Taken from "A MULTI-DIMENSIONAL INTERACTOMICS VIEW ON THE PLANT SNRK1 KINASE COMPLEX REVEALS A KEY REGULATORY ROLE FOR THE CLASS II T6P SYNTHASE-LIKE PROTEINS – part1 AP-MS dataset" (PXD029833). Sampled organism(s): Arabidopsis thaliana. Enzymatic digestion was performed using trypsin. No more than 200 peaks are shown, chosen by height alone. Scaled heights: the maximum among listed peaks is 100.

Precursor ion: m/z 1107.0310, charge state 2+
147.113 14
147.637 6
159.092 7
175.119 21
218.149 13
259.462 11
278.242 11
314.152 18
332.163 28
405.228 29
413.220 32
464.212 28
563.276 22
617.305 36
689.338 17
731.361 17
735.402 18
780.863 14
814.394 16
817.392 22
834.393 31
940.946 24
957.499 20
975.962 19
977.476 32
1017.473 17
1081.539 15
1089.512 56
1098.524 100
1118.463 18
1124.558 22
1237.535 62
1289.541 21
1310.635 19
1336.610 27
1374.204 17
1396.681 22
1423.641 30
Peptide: TFRPDNFVFGQSGAGNNWAK (confidence 90%)
Modifications: none | Elemental formula: C100H141N29O29 | Theoretical neutral mass: 2212.0450 Da | Precursor mass error: +1.1 ppm | Explained intensity: 42% | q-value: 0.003 | Observed mass: 2212.047 Da | Peptide ends: one end was not made by the enzyme
Fragment ions:
* 147.113 = y1
* 218.149 = y2
* 689.338 = y6
* 817.392 = y8
* 1089.512 = y11
* 405.228 = b3
* 617.305 = b5
* 731.361 = b6
* 977.476 = b8
* 1124.558 = b9
* 1396.681 = b12
* 1098.524 = prec-NH3++
* 159.092 = immonium W